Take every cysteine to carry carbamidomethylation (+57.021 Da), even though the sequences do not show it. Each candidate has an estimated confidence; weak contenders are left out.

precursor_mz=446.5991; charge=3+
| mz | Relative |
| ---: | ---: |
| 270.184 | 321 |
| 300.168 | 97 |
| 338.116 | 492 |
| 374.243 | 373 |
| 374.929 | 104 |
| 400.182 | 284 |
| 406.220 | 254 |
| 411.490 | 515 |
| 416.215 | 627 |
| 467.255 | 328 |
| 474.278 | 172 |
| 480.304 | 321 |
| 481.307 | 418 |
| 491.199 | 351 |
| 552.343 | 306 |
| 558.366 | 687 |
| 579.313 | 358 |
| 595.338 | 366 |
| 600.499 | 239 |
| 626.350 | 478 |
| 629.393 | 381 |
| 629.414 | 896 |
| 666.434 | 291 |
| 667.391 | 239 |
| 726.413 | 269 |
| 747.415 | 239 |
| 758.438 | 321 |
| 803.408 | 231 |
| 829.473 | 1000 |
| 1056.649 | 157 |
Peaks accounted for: 374.243 (y4) | 558.366 (y6 +AI) | 629.393 (y7 +A) | 758.438 (y8 +E) | 829.473 (y9 +A)
Best match: GGAPLLAEAAIGAVK (fairly confident, 90%)
Modified residues: none
Chemical formula: C60H104N16O18
Calculated mass: 1336.7715 Da
Explained intensity: 25%
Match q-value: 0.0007
Protein: hydroxymethylpyrimidine kinase (CCNA_03331, A0A0H3CC24)
Organism: Caulobacter vibrioides
Observed mass: 1336.775 Da

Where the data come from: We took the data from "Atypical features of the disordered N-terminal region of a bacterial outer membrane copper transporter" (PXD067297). Organism: Caulobacter vibrioides NA1000. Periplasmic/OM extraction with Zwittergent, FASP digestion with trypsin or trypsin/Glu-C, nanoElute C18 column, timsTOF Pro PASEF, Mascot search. Experimental condition: strain: NA1000; medium: PYE. enzyme=trypsin. Analysis was carried out on timsTOF Pro.